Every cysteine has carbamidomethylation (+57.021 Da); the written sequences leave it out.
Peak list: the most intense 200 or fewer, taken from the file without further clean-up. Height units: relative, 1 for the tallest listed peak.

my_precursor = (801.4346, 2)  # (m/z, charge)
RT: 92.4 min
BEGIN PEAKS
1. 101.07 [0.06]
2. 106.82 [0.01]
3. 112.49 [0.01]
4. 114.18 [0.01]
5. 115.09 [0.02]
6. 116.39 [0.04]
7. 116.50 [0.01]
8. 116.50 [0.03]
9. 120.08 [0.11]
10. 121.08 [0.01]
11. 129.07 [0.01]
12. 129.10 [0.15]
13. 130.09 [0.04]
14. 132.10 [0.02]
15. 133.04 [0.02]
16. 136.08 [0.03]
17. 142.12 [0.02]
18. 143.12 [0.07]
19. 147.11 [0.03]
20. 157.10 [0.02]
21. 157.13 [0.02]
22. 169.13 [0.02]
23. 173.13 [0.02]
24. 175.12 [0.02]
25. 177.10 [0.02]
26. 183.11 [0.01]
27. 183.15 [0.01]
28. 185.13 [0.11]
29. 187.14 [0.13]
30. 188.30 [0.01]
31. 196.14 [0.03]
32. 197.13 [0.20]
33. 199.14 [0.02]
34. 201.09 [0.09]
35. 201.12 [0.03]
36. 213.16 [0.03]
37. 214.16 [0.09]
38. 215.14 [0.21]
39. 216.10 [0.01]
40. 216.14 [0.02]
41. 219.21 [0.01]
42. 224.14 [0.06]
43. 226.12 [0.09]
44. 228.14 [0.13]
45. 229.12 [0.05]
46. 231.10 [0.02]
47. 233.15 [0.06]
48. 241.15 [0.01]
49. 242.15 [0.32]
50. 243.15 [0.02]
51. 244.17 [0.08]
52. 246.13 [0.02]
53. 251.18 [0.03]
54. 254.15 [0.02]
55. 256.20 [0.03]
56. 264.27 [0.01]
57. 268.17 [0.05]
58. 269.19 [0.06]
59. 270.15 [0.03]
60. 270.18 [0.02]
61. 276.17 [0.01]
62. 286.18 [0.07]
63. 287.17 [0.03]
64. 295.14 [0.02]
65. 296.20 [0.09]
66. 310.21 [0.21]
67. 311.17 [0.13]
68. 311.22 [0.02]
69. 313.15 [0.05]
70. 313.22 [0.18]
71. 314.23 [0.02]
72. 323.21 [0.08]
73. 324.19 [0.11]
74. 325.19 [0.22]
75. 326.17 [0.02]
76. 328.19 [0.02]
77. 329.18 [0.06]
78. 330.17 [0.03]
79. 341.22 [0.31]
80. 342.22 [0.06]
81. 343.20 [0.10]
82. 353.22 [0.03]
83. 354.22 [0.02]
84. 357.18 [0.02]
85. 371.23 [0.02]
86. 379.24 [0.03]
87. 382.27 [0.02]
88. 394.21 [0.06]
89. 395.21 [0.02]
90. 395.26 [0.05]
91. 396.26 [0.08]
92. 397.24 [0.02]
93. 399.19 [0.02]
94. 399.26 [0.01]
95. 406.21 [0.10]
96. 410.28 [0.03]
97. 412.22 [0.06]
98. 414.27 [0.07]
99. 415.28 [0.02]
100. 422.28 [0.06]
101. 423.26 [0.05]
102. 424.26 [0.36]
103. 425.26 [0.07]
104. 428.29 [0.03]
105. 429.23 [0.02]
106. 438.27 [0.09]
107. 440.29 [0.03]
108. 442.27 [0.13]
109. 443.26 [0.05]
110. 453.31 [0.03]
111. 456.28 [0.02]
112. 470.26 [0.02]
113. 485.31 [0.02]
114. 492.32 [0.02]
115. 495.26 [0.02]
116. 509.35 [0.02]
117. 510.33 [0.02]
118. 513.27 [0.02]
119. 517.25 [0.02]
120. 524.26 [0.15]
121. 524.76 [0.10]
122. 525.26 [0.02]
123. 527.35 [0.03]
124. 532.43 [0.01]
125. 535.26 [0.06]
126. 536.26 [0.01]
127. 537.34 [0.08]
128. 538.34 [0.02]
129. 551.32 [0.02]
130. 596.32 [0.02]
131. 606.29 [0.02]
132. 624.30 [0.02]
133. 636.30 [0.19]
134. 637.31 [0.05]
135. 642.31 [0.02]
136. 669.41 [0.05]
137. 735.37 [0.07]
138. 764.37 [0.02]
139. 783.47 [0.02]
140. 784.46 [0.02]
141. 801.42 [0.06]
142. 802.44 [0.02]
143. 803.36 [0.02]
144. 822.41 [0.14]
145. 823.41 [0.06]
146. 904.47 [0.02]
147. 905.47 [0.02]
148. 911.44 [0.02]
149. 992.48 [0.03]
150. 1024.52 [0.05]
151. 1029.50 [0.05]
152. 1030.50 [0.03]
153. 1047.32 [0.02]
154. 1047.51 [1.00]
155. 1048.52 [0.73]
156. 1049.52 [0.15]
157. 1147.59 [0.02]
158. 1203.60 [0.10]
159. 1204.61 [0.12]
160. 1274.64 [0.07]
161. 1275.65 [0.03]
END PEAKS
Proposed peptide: ITIAGVPQSVTECVK [99%]
Monoisotopic mass: 1600.8494 Da
Precursor error: +3.2 ppm
Share of listed intensity explained: 59%
Protein match: Poly(rC)-binding protein 1 (PCBP1, Q15365)
Protein positions: 146-160
Taxon: Homo sapiens
Measured neutral mass: 1600.855 Da
Stretches of unproven order: I1-T2, P7-Q8, C13-V14
Peak assignments: 1047.51 [y9]; 1048.52 [y9 M+1]; 242.15 [IAG internal]; 341.22 [IAGV internal]; 325.19 [VPQ internal]; 310.21 [b3-18]; 215.14 [b2]; 197.13 [b2-18]; 636.30 [y5]; 524.26 [y9^2+]; 1049.52 [y9 M+2]; 129.10 [y1-18]; 822.41 [y7]; 187.14 [a2]; 228.14 [AGV internal]; 1204.61 [y11 M+1]; 1203.60 [y11]; 343.20 [TIAG internal]; 406.21 [y3]; 524.76 [y9^2+ M+1]; 438.27 [b5-18]; 537.34 [b6-18]; 1274.64 [y12]; 286.18 [TIA internal]; 735.37 [y6]; 412.22 [VPQS internal]; 823.41 [y7 M+1]; 101.07 [Q immonium]; 342.22 [IAGV internal M+1]; 535.26 [y4]; 637.31 [y5 M+1]; 268.17 [TIA-18 internal]; 313.15 [PQS internal]; 1029.50 [y9-18]; 130.09 [y1-17]; 330.17 [VTE internal]; 1275.65 [y12 M+1]; 147.11 [y1]; 428.29 [a5]; 1030.50 [y9-18 M+1]; 311.22 [b3-18 M+1]; 295.14 [PQS-18 internal]; 254.15 [GVP internal]; 642.31 [PQSVTE internal]; 243.15 [IAG internal M+1]; 133.04 [C(cam) immonium]; 525.26 [y9^2+ M+2]; 513.27 [PQSVT internal]; 538.34 [b6-18 M+1]; 456.28 [b5]; 517.25 [y4-18]; 216.14 [b2 M+1]; 536.26 [y4 M+1]; 399.26 [b4]

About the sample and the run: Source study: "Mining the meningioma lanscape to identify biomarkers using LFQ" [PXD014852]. The sample was sourced from Homo sapiens. Label-free global proteomics of surgically resected meningioma tissue and non-tumor controls (dura and arachnoid mater) from individual patients, analysed by WHO grade and radiological parameters to find prognostic markers. This deposit contains a single run from a meningioma tissue sample. Conditions of this sample: material: brain tumor tissue; clinical group: meningioma. Proteolysis was carried out with trypsin. MS2 spectra: HCD, acquired on Q Exactive.